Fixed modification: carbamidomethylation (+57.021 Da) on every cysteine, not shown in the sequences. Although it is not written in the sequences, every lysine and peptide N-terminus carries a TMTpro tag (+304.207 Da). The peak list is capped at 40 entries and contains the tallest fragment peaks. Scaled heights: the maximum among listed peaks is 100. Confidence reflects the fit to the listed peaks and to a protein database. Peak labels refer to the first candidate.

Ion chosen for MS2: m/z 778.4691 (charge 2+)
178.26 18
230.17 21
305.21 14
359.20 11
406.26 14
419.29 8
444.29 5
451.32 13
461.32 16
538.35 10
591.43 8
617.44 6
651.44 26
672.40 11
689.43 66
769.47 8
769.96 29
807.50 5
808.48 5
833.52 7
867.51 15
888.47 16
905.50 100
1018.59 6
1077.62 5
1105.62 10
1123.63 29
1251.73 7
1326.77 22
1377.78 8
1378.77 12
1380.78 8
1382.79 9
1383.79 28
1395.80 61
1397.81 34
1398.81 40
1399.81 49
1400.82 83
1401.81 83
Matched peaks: 451.32 is y1, 538.35 is y2, 651.44 is y3, 867.51 is y5, 461.32 is b1, 689.43 is b3, 905.50 is b5, 1018.59 is b6, 1105.62 is b7, 672.40 is b3-NH3, 888.47 is b5-NH3, 1077.62 is a7, 769.47 is parent-H2O++, 769.96 is parent-NH3++, 305.21 is intact tag
Proposed peptides:
* RIDTDLSK, 99%
Modifications: only the fixed ones
Calculated monoisotopic mass: 1554.9227 Da
Share of listed intensity explained: 37%
Bonds covered: 5 of 7
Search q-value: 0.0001
Species: Mus musculus

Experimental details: The biological source of the sample is Mus musculus. Experimental condition: material: heart. Protein digestion was performed with trypsin. Mass spectrometer: Orbitrap Fusion Lumos. Fragmentation method: HCD.